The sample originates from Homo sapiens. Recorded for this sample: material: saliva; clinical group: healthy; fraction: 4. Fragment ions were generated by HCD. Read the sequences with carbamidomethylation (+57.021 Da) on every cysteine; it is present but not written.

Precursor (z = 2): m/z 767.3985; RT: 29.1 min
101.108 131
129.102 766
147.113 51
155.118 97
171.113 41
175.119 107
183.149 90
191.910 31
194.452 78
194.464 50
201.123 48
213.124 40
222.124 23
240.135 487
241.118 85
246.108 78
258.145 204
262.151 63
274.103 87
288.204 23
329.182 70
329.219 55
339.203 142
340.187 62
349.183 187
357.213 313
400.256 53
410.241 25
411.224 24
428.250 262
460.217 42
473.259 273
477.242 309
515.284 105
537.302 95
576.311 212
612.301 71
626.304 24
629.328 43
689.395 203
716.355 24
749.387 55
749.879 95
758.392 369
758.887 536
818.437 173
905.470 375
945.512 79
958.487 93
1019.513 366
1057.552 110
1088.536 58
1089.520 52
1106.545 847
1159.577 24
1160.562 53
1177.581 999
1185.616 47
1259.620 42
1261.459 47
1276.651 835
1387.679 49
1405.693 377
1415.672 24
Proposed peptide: KEVASNSELVQSSR (0.99)
Modifications: none
Molecular formula: C62H108N20O25
Theoretical neutral mass: 1532.7794 Da
Matched intensity: 80%
Bonds covered: 13 of 13
Source protein: Keratin, type I cytoskeletal 16 (KRT16, P08779)
Position in protein: 317-330
Species: Homo sapiens
Measured neutral mass: 1532.782 Da
Stretches of unproven order: none
Assigned peaks:
ion	m/z
a1	101.11
internal-VA	171.11
y1	175.12
b2-H2O	240.14
b2-NH3	241.12
b2	258.15
y2	262.15
a3	329.22
b3-H2O	339.20
b3-NH3	340.19
y3	349.18
b3	357.21
a4	400.26
b4-H2O	410.24
b4-NH3	411.22
b4	428.25
y4-NH3	460.22
y4	477.24
b5	515.28
y5	576.31
b6-NH3	612.30
b6	629.33
y6	689.40
b7	716.36
prec-H2O²⁺	758.39
prec-NH3²⁺	758.89
y7	818.44
y8	905.47
b9	958.49
y9	1019.51
b10	1057.55
y10-H2O	1088.54
y10-NH3	1089.52
y10	1106.55
y11-H2O	1159.58
y11-NH3	1160.56
y11	1177.58
b11	1185.62
y12-NH3	1259.62
y12	1276.65
y13-H2O	1387.68
y13	1405.69